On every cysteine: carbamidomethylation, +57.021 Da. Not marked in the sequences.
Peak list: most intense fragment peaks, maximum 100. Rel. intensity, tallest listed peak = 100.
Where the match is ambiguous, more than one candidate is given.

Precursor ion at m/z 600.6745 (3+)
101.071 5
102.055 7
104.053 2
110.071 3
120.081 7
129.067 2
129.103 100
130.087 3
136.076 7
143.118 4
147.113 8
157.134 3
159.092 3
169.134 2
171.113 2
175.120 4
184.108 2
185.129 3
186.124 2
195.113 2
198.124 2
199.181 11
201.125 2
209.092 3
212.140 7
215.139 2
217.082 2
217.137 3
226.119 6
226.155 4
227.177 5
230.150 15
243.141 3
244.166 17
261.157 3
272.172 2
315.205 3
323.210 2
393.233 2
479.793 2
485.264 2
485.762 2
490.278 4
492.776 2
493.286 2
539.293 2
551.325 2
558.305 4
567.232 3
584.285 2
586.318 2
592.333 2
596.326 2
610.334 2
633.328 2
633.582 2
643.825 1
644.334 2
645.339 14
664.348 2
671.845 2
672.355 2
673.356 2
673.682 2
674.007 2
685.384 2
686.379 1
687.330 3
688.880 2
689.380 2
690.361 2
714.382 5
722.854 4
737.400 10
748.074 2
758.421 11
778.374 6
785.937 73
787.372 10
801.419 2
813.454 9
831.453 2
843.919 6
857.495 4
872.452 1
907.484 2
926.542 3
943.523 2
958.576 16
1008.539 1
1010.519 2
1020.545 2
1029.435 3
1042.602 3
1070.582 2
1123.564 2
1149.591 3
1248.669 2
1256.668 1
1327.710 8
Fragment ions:
y1-H2O 129.103
y14++ 785.937
y2 244.166
b2 230.150
y6 645.339
y7 758.421
y13++ 737.400
y1 147.113
immonium Y 136.076
b2-H2O 212.140
immonium E 102.055
PPKVEY internal 714.382
y5 558.305
y2-H2O 226.155
y8 857.495
y3 315.205
y1-NH3 130.087
b9 1042.602
y10 1149.591
immonium W 159.092
y9 1020.545
y11 1248.669
KPP internal 323.210
y12++ isotope 689.380
b8 943.523
y12++ 688.880
Assignment: TKPPKVEYVISGWAPK [0.99]
Modified residues: none
Molecular formula: C86H134N20O22
Theoretical neutral mass: 1798.9982 Da
Intensity explained: 58%
Cleavages seen: 13 of 15
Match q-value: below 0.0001
Order taken from the database: T1-K2, G12-W13

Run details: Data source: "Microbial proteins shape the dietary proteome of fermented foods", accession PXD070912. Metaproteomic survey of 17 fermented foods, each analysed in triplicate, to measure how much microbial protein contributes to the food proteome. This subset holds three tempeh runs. Sample details: material: tempeh; extract: SDS lysate, S-Trap tryptic peptides. The digesting enzyme was trypsin. Acquired on Orbitrap Exploris 480 with HCD.